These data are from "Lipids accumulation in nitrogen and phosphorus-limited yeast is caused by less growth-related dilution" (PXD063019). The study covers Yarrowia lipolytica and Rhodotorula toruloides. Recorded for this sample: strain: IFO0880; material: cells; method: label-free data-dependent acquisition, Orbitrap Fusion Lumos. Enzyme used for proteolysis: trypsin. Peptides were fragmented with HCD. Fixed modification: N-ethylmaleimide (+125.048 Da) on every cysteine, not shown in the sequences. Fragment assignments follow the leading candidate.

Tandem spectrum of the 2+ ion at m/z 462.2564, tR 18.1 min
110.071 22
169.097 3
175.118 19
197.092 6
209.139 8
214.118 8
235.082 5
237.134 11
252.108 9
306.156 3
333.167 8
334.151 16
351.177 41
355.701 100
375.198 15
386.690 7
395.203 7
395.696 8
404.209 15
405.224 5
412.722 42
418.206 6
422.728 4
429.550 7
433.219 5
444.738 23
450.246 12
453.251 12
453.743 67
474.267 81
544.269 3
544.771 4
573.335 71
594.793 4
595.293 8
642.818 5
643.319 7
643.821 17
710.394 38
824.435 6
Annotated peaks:
- y6++, 355.701
- y4+, 474.267
- y5+, 573.335
- precursor-NH3++, 453.743
- y7++, 412.722
- b3+, 351.177
- y6+, 710.394
- immonium H, 110.071
- y1+, 175.118
- b3-NH3+, 334.151
- y3+, 375.198
- y7-NH3++, 404.209
- precursor-H2O++, 453.251
- b4+, 450.246
- internal HV, 237.134
- internal NH, 252.108
- internal HV-CO, 209.139
- b2+, 214.118
- b3-H2O+, 333.167
- b2-NH3+, 197.092
- y7+, 824.435
- b4-NH3+, 433.219
First choice: VNHVVAER
Confidence: high
Next best: none
Mods: none
Formula: C39H66N14O12
Monoisotopic mass: 922.4985 Da
Mass error: -0.2 ppm
Intensity explained: 83%
Backbone bonds with an ion: 6 of 7
Cleavage: one end was not made by the enzyme
Residues whose order the peaks leave open: A6-E7